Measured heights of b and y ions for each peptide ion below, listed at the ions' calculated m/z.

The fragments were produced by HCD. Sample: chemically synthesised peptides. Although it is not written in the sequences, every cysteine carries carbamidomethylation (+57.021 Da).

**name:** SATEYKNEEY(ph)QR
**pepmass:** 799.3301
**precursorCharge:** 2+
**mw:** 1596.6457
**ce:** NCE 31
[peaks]
159.076 = 14 b2+, 175.119 = 17 y1+, 260.124 = 19 b3+, 303.178 = 7 y2+, 389.167 = 25 b4+, 523.719 = 18 y7++, 546.207 = 22 y3+, 552.230 = 10 b5+,
605.250 = 50 y8++, 669.772 = 12 y9++, 675.250 = 26 y4+, 680.325 = 6 b6+, 712.274 = 3 b11++, 720.296 = 60 y10++, 755.814 = 10 y11++, 794.368 = 8 b7+,
804.292 = 15 y5+, 918.335 = 100 y6+, 923.411 = 6 b8+, 1046.430 = 56 y7+, 1052.453 = 5 b9+, 1209.494 = 42 y8+, 1295.483 = 1 b10+, 1338.536 = 6 y9+,
1439.584 = 3 y10+

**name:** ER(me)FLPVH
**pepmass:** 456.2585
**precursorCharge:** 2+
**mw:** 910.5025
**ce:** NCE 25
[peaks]
156.077 = 100 y1+, 255.145 = 3 y2+, 280.663 = 1 b4++, 329.190 = 8 b5++, 352.198 = 10 y3+, 391.737 = 9 y6++, 560.319 = 22 b4+, 612.350 = 2 y5+,
657.372 = 2 b5+, 756.440 = 99 b6+

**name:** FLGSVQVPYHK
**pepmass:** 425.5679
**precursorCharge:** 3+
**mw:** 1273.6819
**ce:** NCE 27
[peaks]
147.113 = 6 y1+, 261.160 = 18 b2+, 272.648 = 13 y4++, 284.172 = 23 y2+, 318.181 = 3 b3+, 386.211 = 4 y6++, 405.213 = 4 b4+, 435.745 = 9 y7++,
447.235 = 7 y3+, 479.261 = 4 y8++, 504.282 = 6 b5+, 507.772 = 26 y9++, 544.288 = 100 y4+, 564.314 = 8 y10++, 632.340 = 5 b6+, 643.356 = 32 y5+,
771.415 = 19 y6+, 870.483 = 4 y7+, 957.515 = 1 y8+, 1014.537 = 2 y9+

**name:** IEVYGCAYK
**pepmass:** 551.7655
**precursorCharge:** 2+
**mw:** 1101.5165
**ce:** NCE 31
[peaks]
147.113 = 12 y1+, 243.134 = 100 b2+, 310.176 = 10 y2+, 342.202 = 9 b3+, 381.168 = 3 y6++, 381.213 = 9 y3+, 430.702 = 2 y7++, 505.266 = 2 b4+,
541.244 = 6 y4+, 598.265 = 38 y5+, 761.329 = 59 y6+, 860.397 = 81 y7+, 989.440 = 29 y8+

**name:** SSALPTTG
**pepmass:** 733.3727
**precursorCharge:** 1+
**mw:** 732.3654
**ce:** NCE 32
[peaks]
177.087 = 10 y2+, 246.108 = 30 b3+, 278.135 = 8 y3+, 359.193 = 6 b4+, 375.187 = 100 y4+, 456.245 = 3 b5+, 488.271 = 6 y5+, 557.293 = 2 b6+

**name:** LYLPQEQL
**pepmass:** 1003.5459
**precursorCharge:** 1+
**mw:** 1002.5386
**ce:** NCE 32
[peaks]
132.102 = 2 y1+, 260.160 = 4 y2+, 277.155 = 20 b2+, 389.203 = 8 y3+, 390.239 = 2 b3+, 517.262 = 5 y4+, 614.314 = 100 y5+, 727.398 = 18 y6+

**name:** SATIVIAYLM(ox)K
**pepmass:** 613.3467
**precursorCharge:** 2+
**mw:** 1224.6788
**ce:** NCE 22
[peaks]
147.113 = 6 y1+, 159.076 = 11 b2+, 260.124 = 33 b3+, 294.148 = 9 y2+, 373.208 = 34 b4+, 407.232 = 10 y3+, 427.246 = 4 y7++, 472.277 = 36 b5+,
483.788 = 3 y8++, 534.312 = 16 y9++, 570.296 = 46 y4+, 585.361 = 12 b6+, 641.333 = 54 y5+, 656.398 = 10 b7+, 754.417 = 96 y6+, 819.461 = 3 b8+,
853.485 = 100 y7+, 932.545 = 2 b9+, 966.569 = 20 y8+, 1067.617 = 11 y9+, 1079.581 = 2 b10+

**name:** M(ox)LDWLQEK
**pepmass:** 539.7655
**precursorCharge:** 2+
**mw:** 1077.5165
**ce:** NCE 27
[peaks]
147.113 = 12 y1+, 261.127 = 35 b2+, 276.155 = 19 y2+, 376.154 = 22 b3+, 404.214 = 22 y3+, 517.298 = 27 y4+, 562.233 = 9 b4+, 675.317 = 5 b5+,
703.377 = 39 y5+, 803.376 = 3 b6+, 818.404 = 100 y6+, 931.488 = 16 y7+

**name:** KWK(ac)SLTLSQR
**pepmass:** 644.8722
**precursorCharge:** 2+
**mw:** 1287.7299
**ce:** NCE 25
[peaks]
175.119 = 9 y1+, 315.182 = 11 b2+, 390.210 = 11 y3+, 485.287 = 24 b3+, 487.785 = 2 y8++, 493.787 = 2 b8++, 503.294 = 9 y4+, 572.319 = 19 b4+,
580.825 = 100 y9++, 604.341 = 19 y5+, 685.403 = 7 b5+, 717.425 = 13 y6+, 786.451 = 5 b6+, 804.457 = 62 y7+, 899.535 = 6 b7+, 974.563 = 67 y8+,
1114.625 = 6 b9+, 1160.642 = 49 y9+

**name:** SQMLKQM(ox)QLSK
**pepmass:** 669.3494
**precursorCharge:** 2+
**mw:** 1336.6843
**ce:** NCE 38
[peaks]
147.113 = 12 y1+, 216.098 = 100 b2+, 234.145 = 24 y2+, 347.138 = 30 b3+, 347.229 = 7 y3+, 439.742 = 2 y7++, 460.222 = 5 b4+, 475.287 = 5 y4+,
561.804 = 2 y9++, 622.323 = 6 y5+, 716.376 = 4 b6+, 750.381 = 7 y6+, 863.411 = 3 b7+, 878.476 = 10 y7+, 991.560 = 5 y8+, 1122.601 = 4 y9+

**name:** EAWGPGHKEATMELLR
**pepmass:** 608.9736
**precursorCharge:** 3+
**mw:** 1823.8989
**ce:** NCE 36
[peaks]
175.119 = 48 y1+, 201.087 = 21 b2+, 288.203 = 8 y2+, 401.287 = 35 y3+, 530.330 = 48 y4+, 614.329 = 35 y10++, 642.840 = 20 y11++, 661.370 = 53 y5+,
691.366 = 54 y12++, 719.877 = 97 y13++, 762.418 = 62 y6+, 812.917 = 48 y14++, 833.455 = 67 y7+, 962.498 = 100 y8+, 1090.593 = 73 y9+, 1284.673 = 7 y11+

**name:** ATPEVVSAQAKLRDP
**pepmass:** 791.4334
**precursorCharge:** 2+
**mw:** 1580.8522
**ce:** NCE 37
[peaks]
116.071 = 4 y1+, 173.092 = 9 b2+, 387.199 = 13 y3+, 399.187 = 8 b4+, 493.275 = 8 y9++, 498.256 = 5 b5+, 500.283 = 11 y4+, 542.809 = 5 y10++,
592.343 = 8 y11++, 628.378 = 8 y5+, 656.865 = 7 y12++, 699.415 = 19 y6+, 705.391 = 24 y13++, 827.473 = 20 y7+, 898.510 = 25 y8+, 985.543 = 100 y9+,
1084.611 = 79 y10+, 1183.679 = 34 y11+, 1312.722 = 15 y12+, 1409.775 = 15 y13+

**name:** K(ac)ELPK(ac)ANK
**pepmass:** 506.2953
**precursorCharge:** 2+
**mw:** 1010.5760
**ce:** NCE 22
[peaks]
147.113 = 8 y1+, 261.156 = 5 y2+, 300.155 = 25 b2+, 332.193 = 6 y3+, 413.239 = 50 b3+, 421.243 = 3 y7++, 502.298 = 2 y4+, 599.351 = 100 y5+,
680.398 = 2 b5+, 712.435 = 41 y6+, 751.435 = 5 b6+, 841.478 = 91 y7+, 865.478 = 6 b7+